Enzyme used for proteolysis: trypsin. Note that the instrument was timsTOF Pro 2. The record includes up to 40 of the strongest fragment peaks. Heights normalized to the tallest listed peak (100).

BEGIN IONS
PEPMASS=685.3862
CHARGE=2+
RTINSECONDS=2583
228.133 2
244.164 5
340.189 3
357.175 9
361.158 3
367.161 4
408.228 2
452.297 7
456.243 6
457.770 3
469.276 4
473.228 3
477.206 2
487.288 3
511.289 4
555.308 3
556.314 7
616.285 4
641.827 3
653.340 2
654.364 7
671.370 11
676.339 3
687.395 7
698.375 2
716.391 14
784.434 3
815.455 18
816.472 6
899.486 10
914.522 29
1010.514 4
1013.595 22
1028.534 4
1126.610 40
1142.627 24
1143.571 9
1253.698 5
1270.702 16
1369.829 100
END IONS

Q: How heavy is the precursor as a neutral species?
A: 1368.758 Da, found by subtracting 1.00728 from the m/z and multiplying the difference by 2.

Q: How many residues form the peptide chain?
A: Residue count: 12.

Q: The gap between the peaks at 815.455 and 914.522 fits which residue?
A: The residue matching the gap of 99.067 is valine (V), residue mass 99.068.

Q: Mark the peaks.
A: 244.164 y_2 +PK | 487.288 y_4 +KD | 716.391 y_6 +TQ | 815.455 y_7 +V | 408.228 y_7++ | 914.522 y_8 +V | 457.770 y_8++ | 1013.595 y_9 +V | 1142.627 y_10 +E | 1270.702 y_11 +Q | 228.133 b_2 +VQ | 357.175 b_3 +E | 456.243 b_4 +V | 555.308 b_5 +V | 1126.610 b_10 | 469.276 y_4-H2O | 698.375 y_6-H2O | 1253.698 y_11-NH3

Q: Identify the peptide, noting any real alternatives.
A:
1. VQEVVVTQKDPK (prob. 0.99)

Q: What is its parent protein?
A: Envoplakin (EVPL, Q92817), residues 1372 to 1383.